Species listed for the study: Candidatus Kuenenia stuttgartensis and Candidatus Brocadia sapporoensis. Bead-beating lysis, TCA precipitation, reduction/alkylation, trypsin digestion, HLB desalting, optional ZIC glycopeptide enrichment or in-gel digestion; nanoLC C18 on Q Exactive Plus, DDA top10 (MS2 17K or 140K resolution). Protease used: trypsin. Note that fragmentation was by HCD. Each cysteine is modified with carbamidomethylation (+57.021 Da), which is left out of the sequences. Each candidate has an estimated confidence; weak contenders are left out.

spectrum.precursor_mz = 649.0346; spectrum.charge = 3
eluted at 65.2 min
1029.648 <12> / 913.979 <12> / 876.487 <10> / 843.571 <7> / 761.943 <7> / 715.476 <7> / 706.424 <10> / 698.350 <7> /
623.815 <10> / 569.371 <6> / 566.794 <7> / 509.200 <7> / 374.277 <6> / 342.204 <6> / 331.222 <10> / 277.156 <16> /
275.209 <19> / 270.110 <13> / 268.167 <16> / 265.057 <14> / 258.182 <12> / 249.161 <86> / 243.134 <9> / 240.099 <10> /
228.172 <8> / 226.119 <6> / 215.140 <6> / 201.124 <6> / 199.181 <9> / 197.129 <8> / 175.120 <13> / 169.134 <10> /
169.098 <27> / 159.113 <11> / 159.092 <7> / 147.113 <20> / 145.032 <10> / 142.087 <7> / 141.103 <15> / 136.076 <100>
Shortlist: {"YIEQGPDIWKVEIVKK": "very strong"}
Mods: none; Explained intensity: 60%; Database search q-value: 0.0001; Species: Kuenenia stuttgartiensis; Neutral mass: 1944.082 Da; Order not fixed by the main ion series: Y1-I2, E3-Q4, G5-I8, V11-I13
Ions assigned: 136.08 (immonium Y) | 147.11 (y1) | 159.09 (immonium W) | 215.14 (int(IE-CO)) | 228.17 (int(KV)) | 243.13 (int(IE)) | 249.16 (a2) | 258.18 (y2-NH3) | 270.11 (int(GPD)) | 275.21 (y2) | 277.16 (b2) | 342.20 (int(VEI)) | 374.28 (y3) | 706.42 (y12 2+) | 715.48 (y6) | 761.94 (y13-NH3 2+) | 843.57 (y7) | 1029.65 (y8)